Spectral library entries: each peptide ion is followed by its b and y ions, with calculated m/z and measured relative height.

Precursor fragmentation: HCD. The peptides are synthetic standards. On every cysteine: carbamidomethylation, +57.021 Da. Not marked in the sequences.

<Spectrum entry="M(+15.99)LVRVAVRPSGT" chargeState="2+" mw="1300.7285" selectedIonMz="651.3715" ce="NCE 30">
<mz_values>120.066 261.127 360.195 361.172 471.289 516.296 517.273 521.312 591.842 616.341 687.378 785.470 786.447</mz_values>
<intensity_values>212 357 384 982 1000 246 256 144 245 272 486 210 714</intensity_values>
<annotation>"y1" "b2" "b3" "y4" "b8^2" "b4" "y5" "y10^2" "b11^2" "y6" "y7" "b7" "y8"</annotation>
</Spectrum>

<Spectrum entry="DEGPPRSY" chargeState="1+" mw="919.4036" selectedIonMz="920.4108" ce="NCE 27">
<mz_values>619.320 652.305 676.341 739.337 805.384</mz_values>
<intensity_values>46 74 785 58 1000</intensity_values>
<annotation>"y5" "b6" "y6" "b7" "y7"</annotation>
</Spectrum>

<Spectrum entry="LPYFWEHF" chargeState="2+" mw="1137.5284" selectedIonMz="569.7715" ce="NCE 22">
<mz_values>166.086 211.144 303.145 374.207 432.188 464.703 487.232 513.229 521.276 618.267 765.336 836.398 928.399 973.457 1025.452</mz_values>
<intensity_values>51 129 34 46 22 86 143 1000 24 84 137 40 328 24 158</intensity_values>
<annotation>"y1" "b2" "y2" "b3" "y3" "y6^2" "b7^2" "y7^2" "b4" "y4" "y5" "b6" "y6" "b7" "y7"</annotation>
</Spectrum>

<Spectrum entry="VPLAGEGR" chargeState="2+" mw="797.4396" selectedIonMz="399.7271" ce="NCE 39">
<mz_values>175.119 197.128 232.140 350.193 361.183 418.204 489.242 602.326 699.378</mz_values>
<intensity_values>138 104 270 39 22 205 1000 723 142</intensity_values>
<annotation>"y1" "b2" "y2" "y7^2" "y3" "y4" "y5" "y6" "y7"</annotation>
</Spectrum>

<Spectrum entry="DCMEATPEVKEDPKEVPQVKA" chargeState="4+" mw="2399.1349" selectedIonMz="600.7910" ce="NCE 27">
<mz_values>159.113 218.150 276.065 317.218 407.105 449.771 498.298 536.148 542.330 564.977 598.660 607.185 622.339 641.398 665.353 684.380 703.284 708.233 709.033 762.377 770.441 846.962 897.486 933.004 995.588</mz_values>
<intensity_values>9 83 397 11 53 32 1000 32 85 123 49 32 62 28 173 18 22 30 299 22 64 160 30 46 18</intensity_values>
<annotation>"y3^2" "y2" "b2" "y3" "b3" "y8^2" "y9^2" "b4" "y5" "y15^3" "y16^3" "b5" "y17^3" "y6" "y18^3" "y12^2" "b12^2" "b6" "y19^3" "y20^3" "y7" "y15^2" "y16^2" "y17^2" "y9"</annotation>
</Spectrum>

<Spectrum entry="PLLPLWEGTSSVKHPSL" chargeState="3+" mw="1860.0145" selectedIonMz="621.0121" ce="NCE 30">
<mz_values>110.071 132.102 211.144 219.134 316.187 324.228 421.281 453.246 506.775 534.365 571.296 581.341 664.336 720.444 720.878 767.441 769.404 773.425 825.946 854.473 865.467 882.488 955.521 1012.542 1141.585 1327.664</mz_values>
<intensity_values>197 34 1000 33 314 324 34 77 65 89 51 71 76 63 61 63 574 24 215 92 41 38 52 142 83 108</intensity_values>
<annotation>"imm H" "y1" "b2" "y2" "y3" "b3" "b4" "y4" "y10^2" "b5" "y11^2" "y5" "y12^2" "b6" "y13^2" "y7" "y14^2" "b14^2" "y15^2" "y8" "b16^2" "y16^2" "y9" "y10" "y11" "y12"</annotation>
</Spectrum>

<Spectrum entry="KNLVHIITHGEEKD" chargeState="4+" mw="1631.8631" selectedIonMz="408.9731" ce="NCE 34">
<mz_values>134.045 198.124 243.145 262.140 296.682 352.882 353.224 356.229 357.656 371.889 391.182 393.532 408.180 409.766 414.903 426.554 455.298 457.917 464.249 464.722 520.225 521.264 557.330 577.246 589.794 592.357 621.851 639.328 705.441 714.305 815.353 928.437 1041.521</mz_values>
<intensity_values>901 87 160 742 371 80 173 249 552 47 341 639 535 72 68 188 430 64 418 375 127 354 47 1000 689 587 52 199 108 479 511 394 208</intensity_values>
<annotation>"y1" "b5^3" "b2" "y2" "b5^2" "b9^3" "b6^2" "b3" "y6^2" "b10^3" "y3" "y10^3" "y7^2" "b7^2" "b11^3" "y11^3" "b4" "b12^3" "y12^3" "y8^2" "y4" "y9^2" "b10^2" "y5" "y10^2" "b5" "b11^2" "y11^2" "b6" "y6" "y7" "y8" "y9"</annotation>
</Spectrum>

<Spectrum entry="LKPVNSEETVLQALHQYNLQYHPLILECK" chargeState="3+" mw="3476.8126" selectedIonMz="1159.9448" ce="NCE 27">
<mz_values>147.113 242.186 307.143 436.186 549.270 662.354 775.438 872.491 894.486 978.493 1009.550 1070.554 1172.613 1191.125 1291.183 1300.672 1303.672 1618.824</mz_values>
<intensity_values>151 540 460 237 533 187 183 1000 237 410 325 232 255 375 272 223 249 431</intensity_values>
<annotation>"y1" "b2" "y2" "y3" "y4" "y5" "y6" "y7" "b16^2" "y15^2" "y8" "y17^2" "y9" "y19^2" "y21^2" "y10" "b22^2" "y27^2"</annotation>
</Spectrum>

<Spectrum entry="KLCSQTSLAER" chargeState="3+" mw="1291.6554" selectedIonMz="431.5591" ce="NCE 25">
<mz_values>175.119 188.103 242.186 244.645 304.162 309.157 359.681 375.199 402.217 403.197 488.283 495.258 575.315 617.308 676.362 718.355 805.387</mz_values>
<intensity_values>231 19 29 47 127 45 47 1000 87 22 717 20 545 160 214 86 113</intensity_values>
<annotation>"y1" "y3^2" "b2" "y4^2" "y2" "b5^2" "b6^2" "y3" "b3" "b7^2" "y4" "b9^2" "y5" "b5" "y6" "b6" "b7"</annotation>
</Spectrum>

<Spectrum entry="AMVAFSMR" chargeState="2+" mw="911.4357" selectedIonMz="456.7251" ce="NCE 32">
<mz_values>175.119 203.085 302.153 306.152 306.159 373.190 393.191 540.260 611.297 710.365 841.406</mz_values>
<intensity_values>258 524 144 31 31 15 124 480 1000 896 24</intensity_values>
<annotation>"y1" "b2" "b3" "y5^2" "y2" "b4" "y3" "y4" "y5" "y6" "y7"</annotation>
</Spectrum>